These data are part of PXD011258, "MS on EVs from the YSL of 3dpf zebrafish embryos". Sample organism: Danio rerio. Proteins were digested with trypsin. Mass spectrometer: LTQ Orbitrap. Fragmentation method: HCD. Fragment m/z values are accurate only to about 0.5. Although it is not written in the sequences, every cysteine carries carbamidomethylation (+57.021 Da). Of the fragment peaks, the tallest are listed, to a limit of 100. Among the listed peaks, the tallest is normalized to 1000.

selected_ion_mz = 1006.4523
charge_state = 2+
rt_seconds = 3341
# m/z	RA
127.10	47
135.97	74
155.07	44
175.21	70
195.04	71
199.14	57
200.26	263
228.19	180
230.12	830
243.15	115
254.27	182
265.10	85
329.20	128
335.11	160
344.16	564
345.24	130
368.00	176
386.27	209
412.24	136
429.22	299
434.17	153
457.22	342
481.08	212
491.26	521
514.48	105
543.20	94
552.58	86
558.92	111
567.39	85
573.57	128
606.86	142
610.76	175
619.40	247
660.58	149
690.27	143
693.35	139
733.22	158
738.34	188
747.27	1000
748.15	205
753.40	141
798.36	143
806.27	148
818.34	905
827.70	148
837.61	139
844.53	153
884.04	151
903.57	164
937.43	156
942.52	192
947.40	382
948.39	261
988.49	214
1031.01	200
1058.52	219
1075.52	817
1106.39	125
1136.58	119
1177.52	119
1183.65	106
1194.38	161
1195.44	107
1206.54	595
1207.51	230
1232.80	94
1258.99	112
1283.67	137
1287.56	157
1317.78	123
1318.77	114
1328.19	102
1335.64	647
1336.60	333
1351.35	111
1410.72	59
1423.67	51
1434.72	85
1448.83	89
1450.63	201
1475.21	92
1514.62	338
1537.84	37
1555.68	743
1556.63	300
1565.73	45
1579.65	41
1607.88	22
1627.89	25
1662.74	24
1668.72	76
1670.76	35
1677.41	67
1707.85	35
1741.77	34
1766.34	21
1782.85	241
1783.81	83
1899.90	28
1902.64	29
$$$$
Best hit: no peptide assigned
Precursor neutral mass: 2010.890 Da